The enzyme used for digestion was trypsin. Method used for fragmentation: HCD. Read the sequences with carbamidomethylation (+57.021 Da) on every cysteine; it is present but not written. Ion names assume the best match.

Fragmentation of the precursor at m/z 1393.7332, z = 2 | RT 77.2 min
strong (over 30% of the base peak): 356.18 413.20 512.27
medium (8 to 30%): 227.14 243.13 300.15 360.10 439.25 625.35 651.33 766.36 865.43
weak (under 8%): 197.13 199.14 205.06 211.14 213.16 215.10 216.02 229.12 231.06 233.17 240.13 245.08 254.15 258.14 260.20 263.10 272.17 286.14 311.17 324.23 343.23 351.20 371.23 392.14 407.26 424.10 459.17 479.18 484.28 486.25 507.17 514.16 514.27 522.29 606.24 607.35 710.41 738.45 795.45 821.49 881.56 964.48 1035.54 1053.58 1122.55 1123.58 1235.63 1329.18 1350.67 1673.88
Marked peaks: 199.14 a2, 205.06 internal GM(+15.99), 211.14 internal PL, 213.16 internal VL, 215.10 internal VD, 227.14 b2, 229.12 internal LD, 240.13 internal SAV-H2O, 243.13 internal LE, 245.08 internal DE, 258.14 internal SAV, 260.20 y2, 263.10 internal DF, 286.14 internal EGV, 300.15 internal LEG, 324.23 internal PLL, 356.18 b3, 360.10 internal DED, 371.23 internal ISAV, 392.14 internal EDF, 407.26 y3, 413.20 b4, 439.25 internal PLLD, 459.17 internal VDED, 484.28 a5, 507.17 internal DEDF, 512.27 b5, 522.29 y4, 607.35 b6-H2O, 625.35 b6, 651.33 y5, 738.45 b7, 766.36 y6, 795.45 b8, 865.43 y7, 964.48 y8, 1035.54 y9, 1122.55 y10, 1235.63 y11, 1350.67 y12, 1673.88 y15
Peptide: (+42.01)-ALEGVLLGM(+15.99)GNPLLDISAVVDEDFLK
Match confidence: high
Runners-up: none
Mods: acetylation on the N-terminus and oxidation on M9 | Chemical formula: C125H204N28O41S | Precursor mass error: +2.1 ppm | Intensity explained: 86% | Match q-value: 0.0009 | Neutral mass: 2785.452 Da